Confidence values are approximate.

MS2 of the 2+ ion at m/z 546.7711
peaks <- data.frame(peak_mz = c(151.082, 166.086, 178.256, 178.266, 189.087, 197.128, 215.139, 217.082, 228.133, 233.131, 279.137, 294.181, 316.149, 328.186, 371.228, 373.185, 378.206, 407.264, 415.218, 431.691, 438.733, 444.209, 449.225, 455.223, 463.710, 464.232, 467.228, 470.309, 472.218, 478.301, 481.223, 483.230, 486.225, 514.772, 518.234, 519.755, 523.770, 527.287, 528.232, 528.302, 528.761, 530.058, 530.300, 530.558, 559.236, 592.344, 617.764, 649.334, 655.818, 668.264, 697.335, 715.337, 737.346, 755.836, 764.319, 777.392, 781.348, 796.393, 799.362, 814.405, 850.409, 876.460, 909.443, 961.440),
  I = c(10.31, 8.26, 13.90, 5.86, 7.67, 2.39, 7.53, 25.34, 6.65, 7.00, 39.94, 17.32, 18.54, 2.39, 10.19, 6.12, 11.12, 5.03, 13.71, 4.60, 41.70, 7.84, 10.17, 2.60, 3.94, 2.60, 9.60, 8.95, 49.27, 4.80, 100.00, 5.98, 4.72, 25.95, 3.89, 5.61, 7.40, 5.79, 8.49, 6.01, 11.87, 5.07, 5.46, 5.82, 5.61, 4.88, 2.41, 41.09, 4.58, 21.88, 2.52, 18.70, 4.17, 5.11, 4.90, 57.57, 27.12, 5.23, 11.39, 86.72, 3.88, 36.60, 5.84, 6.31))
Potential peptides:
#1 SEVQDRVM[Oxidation]L (99%)
Molecular formula: C44H77N13O17S
Calculated monoisotopic mass: 1091.5281 Da
Precursor mass error: -0.4 ppm
Matched intensity: 66%
Bonds covered: 7 of 8
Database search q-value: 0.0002
Taxon: Homo sapiens
Precursor neutral mass: 1091.528 Da
Order not shown by the fragments: S1-E2
Assigned peaks: 279.137 y2 +M[Oxidation]L; 378.206 y3 +V; 649.334 y5 +DR; 777.392 y6 +Q; 876.460 y7 +V; 438.733 y7^2; 217.082 b2 +SE; 316.149 b3 +V; 444.209 b4 +Q; 559.236 b5 +D; 715.337 b6 +R; 814.405 b7 +V; 961.440 b8 +M[Oxidation]; 481.223 b8^2; 215.139 y2-CH4SO; 470.309 y4-CH4SO; 796.393 b7-H2O; 472.218 b8-H2O^2; 189.087 a2; 514.772 precursor-CH4SO^2; 228.133 int. VQ

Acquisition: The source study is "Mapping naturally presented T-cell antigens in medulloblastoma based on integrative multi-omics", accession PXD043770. This sample is of Homo sapiens origin. Sample conditions: material: brain tumor tissue; clinical group: medulloblastoma; extract: HLA class I immunoprecipitation (W6/32). Keep in mind that nobody digested this sample with a protease before measuring it. Fragmentation by CID; spectra measured on Orbitrap Fusion Lumos.